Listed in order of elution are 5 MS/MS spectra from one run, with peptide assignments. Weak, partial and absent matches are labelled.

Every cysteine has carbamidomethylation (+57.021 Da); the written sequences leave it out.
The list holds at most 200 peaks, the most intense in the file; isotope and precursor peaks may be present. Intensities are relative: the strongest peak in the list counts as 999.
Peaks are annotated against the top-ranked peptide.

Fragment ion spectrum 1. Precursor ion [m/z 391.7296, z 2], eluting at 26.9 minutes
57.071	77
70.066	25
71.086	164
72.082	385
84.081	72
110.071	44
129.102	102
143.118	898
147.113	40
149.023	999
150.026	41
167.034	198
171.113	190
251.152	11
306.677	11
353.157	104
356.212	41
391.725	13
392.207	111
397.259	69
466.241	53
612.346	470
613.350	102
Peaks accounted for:
147.113 y(1) +K
397.259 y(3) +HL
612.346 y(5) +SQ
306.677 y(5)²⁺
356.212 y(6)²⁺ +V
171.113 b(2) +AV
129.102 y(1)-H2O
143.118 a(2)
251.152 int(HL)
353.157 int(SQH)
466.241 int(SQHL)
72.082 V immonium
84.081 K-NH3 immonium
110.071 H immonium
613.350 y(5) isotope
Call: AVSQHLK 60%

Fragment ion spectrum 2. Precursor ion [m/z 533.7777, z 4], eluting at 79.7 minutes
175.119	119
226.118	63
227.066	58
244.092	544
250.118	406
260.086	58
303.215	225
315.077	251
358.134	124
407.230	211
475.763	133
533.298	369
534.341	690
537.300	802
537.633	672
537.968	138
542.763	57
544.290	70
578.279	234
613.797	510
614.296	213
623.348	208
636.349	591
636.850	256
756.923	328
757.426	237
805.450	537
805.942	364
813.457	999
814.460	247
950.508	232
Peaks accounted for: none made
Call: unassigned

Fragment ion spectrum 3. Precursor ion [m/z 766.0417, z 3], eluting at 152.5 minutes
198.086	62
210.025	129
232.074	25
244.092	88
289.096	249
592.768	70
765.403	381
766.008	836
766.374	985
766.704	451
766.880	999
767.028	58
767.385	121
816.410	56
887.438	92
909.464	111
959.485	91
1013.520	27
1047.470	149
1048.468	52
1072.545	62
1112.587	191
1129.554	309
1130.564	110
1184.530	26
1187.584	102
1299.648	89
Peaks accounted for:
816.410 y(8)
887.438 y(9) +A
1047.470 y(10) +C
1184.530 y(11) +H
592.768 y(11)²⁺
1013.520 b(9)
1112.587 b(10) +V
289.096 int(CAG)
1048.468 y(10) isotope
Call: RLCQGVEAVVHCAGAVGNWGR 90%
Molecular formula: C96H154N34O28S2
Monoisotopic mass: 2295.1113 Da
Matched intensity: 15%

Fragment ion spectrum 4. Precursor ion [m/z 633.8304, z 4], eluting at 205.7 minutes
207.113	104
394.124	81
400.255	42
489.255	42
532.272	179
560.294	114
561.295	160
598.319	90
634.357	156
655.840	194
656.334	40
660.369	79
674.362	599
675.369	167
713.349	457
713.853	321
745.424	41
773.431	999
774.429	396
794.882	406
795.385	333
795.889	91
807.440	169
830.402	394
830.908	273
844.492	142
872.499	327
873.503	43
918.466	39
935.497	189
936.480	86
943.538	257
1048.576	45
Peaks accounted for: none made
Call: no peptide assigned

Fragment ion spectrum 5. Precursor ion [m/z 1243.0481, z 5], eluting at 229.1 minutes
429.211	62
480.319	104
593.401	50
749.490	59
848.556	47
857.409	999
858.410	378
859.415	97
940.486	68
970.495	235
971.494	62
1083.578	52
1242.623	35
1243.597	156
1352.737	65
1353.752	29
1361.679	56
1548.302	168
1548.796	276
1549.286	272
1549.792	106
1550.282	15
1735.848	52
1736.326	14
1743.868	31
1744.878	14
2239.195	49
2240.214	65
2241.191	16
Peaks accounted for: none made
Call: not identified

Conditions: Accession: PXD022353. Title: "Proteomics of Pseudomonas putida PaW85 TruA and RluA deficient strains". Sampled organism(s): Pseudomonas putida KT2440. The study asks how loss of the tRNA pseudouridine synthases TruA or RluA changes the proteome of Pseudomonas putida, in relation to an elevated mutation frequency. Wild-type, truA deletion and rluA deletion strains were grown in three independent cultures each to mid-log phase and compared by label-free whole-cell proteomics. Recorded for this sample: strain: PaW85 (KT2440 isogenic); material: whole cells; genotype: truA deletion; medium: M9 glucose + casamino acids; time: mid-log phase. Protease used: trypsin. MS used: LTQ Orbitrap XL.